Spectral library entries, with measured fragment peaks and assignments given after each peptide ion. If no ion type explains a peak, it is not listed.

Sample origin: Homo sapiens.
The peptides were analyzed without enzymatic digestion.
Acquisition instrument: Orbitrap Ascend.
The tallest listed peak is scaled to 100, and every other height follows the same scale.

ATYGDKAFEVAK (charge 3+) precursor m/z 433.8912
120.08 12 Imm-F
129.10 26 y1-H2O
130.09 15 y1-NH3
136.08 31 Imm-Y
145.10 17 a2
147.11 8 y1
173.09 9 b2
218.15 11 y2
317.22 7 y3
396.73 5 y7²⁺
446.26 4 y4
593.33 6 y5
664.37 23 y6
792.46 7 y7
907.49 6 y8
964.52 42 y9
1127.57 100 y10
1228.62 17 y11
Chance of being right: 99%

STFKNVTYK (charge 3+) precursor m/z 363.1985
120.08 52 Imm-F
129.10 100 y1-H2O
130.09 44 y1-NH3
136.08 27 Imm-Y
147.11 33 y1
189.09 6 b2
310.18 13 y2
376.72 6 y6²⁺
411.22 16 y3
450.25 6 y7²⁺
493.27 14 y4-NH3
624.33 27 y5
752.43 11 y6
Chance of being right: 99%

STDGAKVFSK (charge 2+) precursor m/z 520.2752
120.08 2 Imm-F
129.10 8 y1-H2O
130.09 3 y1-NH3
147.11 3 y1
161.09 4 a2
171.08 6 b2-H2O
189.09 3 b2
216.13 1 y2-H2O
234.15 4 y2
286.10 2 b3-H2O
381.21 2 y3
414.16 1 b5-H2O
426.23 5 y8²⁺
480.28 2 y4
608.38 2 y5
659.34 2 b7
736.43 11 y7
806.41 2 b8
851.46 18 y8
893.44 1 b9
934.50 2 y9-H2O
952.51 7 y9
1039.54 100 precursor
Chance of being right: 99%